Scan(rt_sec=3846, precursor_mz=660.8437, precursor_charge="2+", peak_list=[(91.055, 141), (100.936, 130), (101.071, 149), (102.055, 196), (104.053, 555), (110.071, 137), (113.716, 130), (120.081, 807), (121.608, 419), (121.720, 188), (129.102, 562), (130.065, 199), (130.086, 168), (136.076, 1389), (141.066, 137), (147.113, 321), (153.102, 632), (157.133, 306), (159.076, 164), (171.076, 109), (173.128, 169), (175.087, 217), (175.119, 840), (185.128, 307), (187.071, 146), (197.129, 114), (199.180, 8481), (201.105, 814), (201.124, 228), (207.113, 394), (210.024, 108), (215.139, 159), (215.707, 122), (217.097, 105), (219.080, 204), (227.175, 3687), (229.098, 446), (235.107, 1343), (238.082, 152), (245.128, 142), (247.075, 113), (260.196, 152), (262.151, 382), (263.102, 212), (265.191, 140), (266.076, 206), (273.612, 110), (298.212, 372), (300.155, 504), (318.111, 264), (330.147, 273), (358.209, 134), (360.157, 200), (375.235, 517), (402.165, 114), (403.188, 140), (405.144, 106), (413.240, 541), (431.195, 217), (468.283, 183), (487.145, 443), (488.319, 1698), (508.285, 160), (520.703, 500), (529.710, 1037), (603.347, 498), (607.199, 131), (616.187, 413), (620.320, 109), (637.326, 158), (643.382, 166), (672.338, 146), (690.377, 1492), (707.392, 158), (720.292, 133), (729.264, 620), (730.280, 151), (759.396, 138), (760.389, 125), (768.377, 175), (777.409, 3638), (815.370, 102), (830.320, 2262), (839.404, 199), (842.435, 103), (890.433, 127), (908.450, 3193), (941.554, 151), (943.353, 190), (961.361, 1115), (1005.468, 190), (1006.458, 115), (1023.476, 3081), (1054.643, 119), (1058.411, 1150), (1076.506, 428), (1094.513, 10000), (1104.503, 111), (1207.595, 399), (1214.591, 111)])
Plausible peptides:
1) LIADMSSDILSR | 0.99
Modified residues: none
Chemical formula: C55H97N15O20S
Monoisotopic mass: 1319.6755 Da
Share of listed intensity explained: 67%
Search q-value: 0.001
Residues whose order the peaks leave open: none
Explained peaks: immonium M 104.053, internal IA-CO 157.133, internal AD-CO 159.076, internal LS-CO 173.128, y1 175.119, internal IA 185.128, internal AD 187.071, a2 199.180, internal LS 201.124, internal MS 219.080, b2 227.175, internal DM 247.075, y2 262.151, b3 298.212, internal IAD 300.155, internal ADM 318.111, y3-NH3 358.209, y3 375.235, internal ADMS 405.144, b4 413.240, internal IADM 431.195, y4 488.319, y5 603.347, y6 690.377, y7-H2O 759.396, y7-NH3 760.389, y7 777.409, y8-H2O 890.433, y8 908.450, y9-H2O 1005.468, y9-NH3 1006.458, y9 1023.476, y10-H2O 1076.506, y10 1094.513, y11 1207.595

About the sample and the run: The biological material was derived from Segatella baroniae B14. Enzyme used for proteolysis: trypsin. Acquired on Q Exactive HF with HCD.